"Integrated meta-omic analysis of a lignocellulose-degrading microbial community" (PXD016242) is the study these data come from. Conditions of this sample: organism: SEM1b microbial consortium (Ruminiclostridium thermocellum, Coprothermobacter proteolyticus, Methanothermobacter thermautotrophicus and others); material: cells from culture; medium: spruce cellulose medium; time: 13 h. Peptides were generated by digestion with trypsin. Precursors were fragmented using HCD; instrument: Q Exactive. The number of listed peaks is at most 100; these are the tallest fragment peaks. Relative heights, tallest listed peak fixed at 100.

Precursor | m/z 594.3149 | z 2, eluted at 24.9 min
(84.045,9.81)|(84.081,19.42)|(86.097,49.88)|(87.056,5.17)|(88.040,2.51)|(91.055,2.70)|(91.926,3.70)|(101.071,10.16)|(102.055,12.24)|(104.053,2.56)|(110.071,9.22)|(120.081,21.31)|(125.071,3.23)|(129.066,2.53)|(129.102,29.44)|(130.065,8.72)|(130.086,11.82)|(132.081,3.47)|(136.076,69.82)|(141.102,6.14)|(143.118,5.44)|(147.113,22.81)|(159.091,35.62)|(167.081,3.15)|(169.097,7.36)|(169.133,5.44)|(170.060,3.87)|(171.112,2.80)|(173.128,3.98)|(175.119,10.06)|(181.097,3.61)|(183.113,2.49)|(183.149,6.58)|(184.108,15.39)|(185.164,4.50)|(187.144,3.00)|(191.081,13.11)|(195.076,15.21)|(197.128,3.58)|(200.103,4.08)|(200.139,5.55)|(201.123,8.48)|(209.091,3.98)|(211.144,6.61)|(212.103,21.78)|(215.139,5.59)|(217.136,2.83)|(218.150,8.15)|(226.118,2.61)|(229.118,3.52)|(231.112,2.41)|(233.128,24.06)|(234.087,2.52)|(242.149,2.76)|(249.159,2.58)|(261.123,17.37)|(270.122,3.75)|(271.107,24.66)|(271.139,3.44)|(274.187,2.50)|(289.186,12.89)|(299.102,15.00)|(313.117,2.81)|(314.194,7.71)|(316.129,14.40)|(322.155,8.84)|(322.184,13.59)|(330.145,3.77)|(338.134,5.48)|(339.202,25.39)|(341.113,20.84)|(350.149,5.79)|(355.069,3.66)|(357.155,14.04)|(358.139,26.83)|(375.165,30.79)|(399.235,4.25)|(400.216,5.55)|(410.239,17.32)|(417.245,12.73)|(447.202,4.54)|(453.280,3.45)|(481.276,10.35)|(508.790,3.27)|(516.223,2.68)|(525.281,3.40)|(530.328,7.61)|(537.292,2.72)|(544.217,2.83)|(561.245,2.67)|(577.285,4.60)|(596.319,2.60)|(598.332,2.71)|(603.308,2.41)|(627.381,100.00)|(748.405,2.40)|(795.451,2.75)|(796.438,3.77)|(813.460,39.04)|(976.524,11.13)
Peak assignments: 84.045 imm. Q-NH3; 84.081 imm. K-NH3; 86.097 imm. L/I; 87.056 a1; 101.071 imm. Q; 129.102 y1-H2O; 130.086 y1-NH3; 136.076 imm. Y; 147.113 y1; 159.091 imm. W; 183.149 internal PL-CO; 184.108 a2; 195.076 b2-NH3; 200.103 internal QA; 200.139 y2-H2O; 201.123 y2-NH3; 211.144 internal PL; 212.103 b2; 218.150 y2; 233.128 internal PY-CO; 242.149 internal LQ; 261.123 internal PY; 271.139 internal QAA; 289.186 y3; 314.194 y6(2+); 322.155 internal YW-CO; 339.202 internal PLQ; 350.149 internal YW; 357.155 b3-H2O; 358.139 b3-NH3; 375.165 b3; 399.235 y4-H2O; 400.216 y4-NH3; 410.239 internal PLQA; 417.245 y4; 447.202 internal PYW; 481.276 internal PLQAA; 525.281 internal WPLQ; 530.328 y5; 537.292 y9(2+); 544.217 b4-NH3; 561.245 b4; 627.381 y6; 796.438 y7-NH3; 813.460 y7; 976.524 y8
Candidate peptides:
#1 NPYWPLQAAK | very strong, 99%
Formula: C57H82N14O14; Calculated mass: 1186.6135 Da; Error: +1.5 ppm; Intensity explained: 71%; Backbone bonds with an ion: 9 of 9; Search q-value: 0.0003; Protein: NADPH2 dehydrogenase (SAMN05660923_02390, A0A1H3C1Y6); Position in protein: 314-323; Protein's organism: Tepidimicrobium xylanilyticum